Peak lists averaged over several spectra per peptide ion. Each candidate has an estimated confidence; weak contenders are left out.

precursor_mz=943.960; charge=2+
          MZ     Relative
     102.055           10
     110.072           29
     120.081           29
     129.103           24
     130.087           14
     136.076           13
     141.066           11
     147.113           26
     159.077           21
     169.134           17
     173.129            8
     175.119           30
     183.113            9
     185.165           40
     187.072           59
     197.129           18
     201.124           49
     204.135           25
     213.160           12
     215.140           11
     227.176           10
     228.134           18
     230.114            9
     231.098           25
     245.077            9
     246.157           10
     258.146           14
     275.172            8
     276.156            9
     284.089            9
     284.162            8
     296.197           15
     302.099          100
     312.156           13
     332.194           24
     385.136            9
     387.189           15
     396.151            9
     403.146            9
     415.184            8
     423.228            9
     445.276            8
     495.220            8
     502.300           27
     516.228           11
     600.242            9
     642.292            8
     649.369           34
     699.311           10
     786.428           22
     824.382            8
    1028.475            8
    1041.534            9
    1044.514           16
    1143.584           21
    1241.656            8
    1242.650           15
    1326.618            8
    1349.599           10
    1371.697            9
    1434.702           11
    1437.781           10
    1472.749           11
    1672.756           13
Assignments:
mz,ion
102.06,E immonium
110.07,H immonium
120.08,F immonium
129.10,y1-18
130.09,y1-17
147.11,y1
159.08,a2
187.07,b2
197.13,int IT-18
204.14,y2
215.14,int IT
228.13,int GIG
231.10,int TE
245.08,int ED
258.15,y3-17
275.17,y3
284.09,b3-18
302.10,b3
332.19,y4
387.19,a4
396.15,int EEH
415.18,b4
445.28,y5
495.22,int VEEH
502.30,y6
516.23,b5
649.37,y7
786.43,y8
1044.51,y10
1143.58,y11
1242.65,y12
1371.70,y13
1472.75,y14
Ranking:
- GEDITEVVEEHFGIGAGK 99%
Modified residues: none | Elemental formula: C82H127N21O30 | Monoisotopic mass: 1885.9058 Da | Explained intensity: 63% | Protein's organism: Escherichia coli

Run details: Origin (species): Escherichia coli. For these spectra the fragmentation method was HCD.